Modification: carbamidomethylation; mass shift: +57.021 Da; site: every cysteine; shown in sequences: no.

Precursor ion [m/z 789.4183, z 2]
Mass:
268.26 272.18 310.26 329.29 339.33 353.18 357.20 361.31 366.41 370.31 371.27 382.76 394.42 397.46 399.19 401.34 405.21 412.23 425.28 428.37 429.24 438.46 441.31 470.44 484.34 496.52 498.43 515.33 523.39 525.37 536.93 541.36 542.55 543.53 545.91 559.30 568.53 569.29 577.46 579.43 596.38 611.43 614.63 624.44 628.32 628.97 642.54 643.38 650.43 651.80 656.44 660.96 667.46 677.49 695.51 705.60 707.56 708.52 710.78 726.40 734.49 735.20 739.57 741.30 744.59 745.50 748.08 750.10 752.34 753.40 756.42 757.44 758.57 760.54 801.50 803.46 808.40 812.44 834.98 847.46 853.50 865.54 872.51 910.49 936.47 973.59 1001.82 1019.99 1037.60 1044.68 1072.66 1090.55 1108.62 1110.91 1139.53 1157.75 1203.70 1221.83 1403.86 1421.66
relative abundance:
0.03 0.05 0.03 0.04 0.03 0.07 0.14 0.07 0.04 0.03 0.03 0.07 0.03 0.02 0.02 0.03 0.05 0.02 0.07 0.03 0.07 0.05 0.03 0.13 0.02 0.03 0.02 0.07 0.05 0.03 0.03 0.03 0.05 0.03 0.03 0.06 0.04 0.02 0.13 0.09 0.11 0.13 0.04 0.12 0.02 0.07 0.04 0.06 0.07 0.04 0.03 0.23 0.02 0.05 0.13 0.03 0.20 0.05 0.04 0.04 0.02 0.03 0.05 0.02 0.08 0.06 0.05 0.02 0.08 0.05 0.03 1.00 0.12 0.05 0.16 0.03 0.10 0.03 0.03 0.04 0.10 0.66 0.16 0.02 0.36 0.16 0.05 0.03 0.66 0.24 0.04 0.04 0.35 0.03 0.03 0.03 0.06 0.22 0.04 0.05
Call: SAVVIATAGTGAEM(+15.99)KR
Confidence in the match: 99%
Chemical formula: C65H116N20O23S | Calculated monoisotopic mass: 1576.8243 Da | Bond coverage: 11 of 15 | Measured neutral mass: 1576.822 Da | Specificity: one end was not made by the enzyme
Fragment annotation:
ion	m/z
a(4)	329.29
b(4)-H2O	339.33
b(4)	357.20
b(5)	470.44
b(6)-H2O	523.39
b(6)	541.36
y(4)	579.43
y(12)^2	611.43
b(7)-H2O	624.44
b(7)	642.54
y(5)	650.43
y(13)^2	660.96
b(8)-H2O	695.51
y(6)	707.56
y(6) iso1	708.52
y(7)	808.40
y(8)-H2O	847.46
b(10)-H2O	853.50
y(8)	865.54
y(9)	936.47
y(10)	1037.60
y(11)-H2O	1090.55
y(11)	1108.62
y(12)-H2O	1203.70
y(12)	1221.83
b(15)	1403.86

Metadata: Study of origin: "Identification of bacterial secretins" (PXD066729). Sample details: material: cell envelope. Protease for the digest: trypsin. Note that the data were acquired on LTQ Orbitrap Elite with CID fragmentation. Expect fragment mass errors of up to 0.5 m/z.